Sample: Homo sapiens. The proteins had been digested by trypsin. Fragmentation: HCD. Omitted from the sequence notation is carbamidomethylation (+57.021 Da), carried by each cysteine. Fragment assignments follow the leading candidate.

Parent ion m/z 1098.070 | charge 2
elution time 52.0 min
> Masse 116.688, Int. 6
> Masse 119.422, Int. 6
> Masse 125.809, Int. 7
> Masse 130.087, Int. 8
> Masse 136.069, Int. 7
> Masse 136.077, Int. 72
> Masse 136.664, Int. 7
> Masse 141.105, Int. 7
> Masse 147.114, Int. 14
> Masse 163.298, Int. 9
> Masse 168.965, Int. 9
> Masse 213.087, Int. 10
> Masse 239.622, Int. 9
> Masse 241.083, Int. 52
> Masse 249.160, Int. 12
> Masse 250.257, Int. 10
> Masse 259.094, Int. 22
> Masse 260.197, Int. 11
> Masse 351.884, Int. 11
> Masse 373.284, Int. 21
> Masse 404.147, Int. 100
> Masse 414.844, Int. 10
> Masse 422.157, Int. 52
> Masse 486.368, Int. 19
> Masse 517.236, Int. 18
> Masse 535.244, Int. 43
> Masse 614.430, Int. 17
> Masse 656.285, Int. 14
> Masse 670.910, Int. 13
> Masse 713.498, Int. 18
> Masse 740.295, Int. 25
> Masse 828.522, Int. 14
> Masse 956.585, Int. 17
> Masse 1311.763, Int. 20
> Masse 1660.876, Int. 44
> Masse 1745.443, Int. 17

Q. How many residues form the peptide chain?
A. It contains 18 residues.

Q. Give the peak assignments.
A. 147.114 y1 +K | 260.197 y2 +L | 373.284 y3 +L | 486.368 y4 +I | 614.430 y5 +Q | 713.498 y6 +V | 828.522 y7 +D | 956.585 y8 +Q | 1311.763 y11 +NQL | 1660.876 y14 +YGE | 259.094 b2 +(ac)-SE | 422.157 b3 +Y | 535.244 b4 +I | 130.087 y1-NH3 | 241.083 b2-H2O | 404.147 b3-H2O | 517.236 b4-H2O | 136.077 immonium Y

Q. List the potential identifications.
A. (ac)-SEYIYGENQLQDVQILLK
Reliability: firm

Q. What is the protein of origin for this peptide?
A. UBX domain-containing protein 2B (UBXN2B, Q14CS0), residues 130 to 147.

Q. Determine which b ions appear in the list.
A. b2, b3 and b4.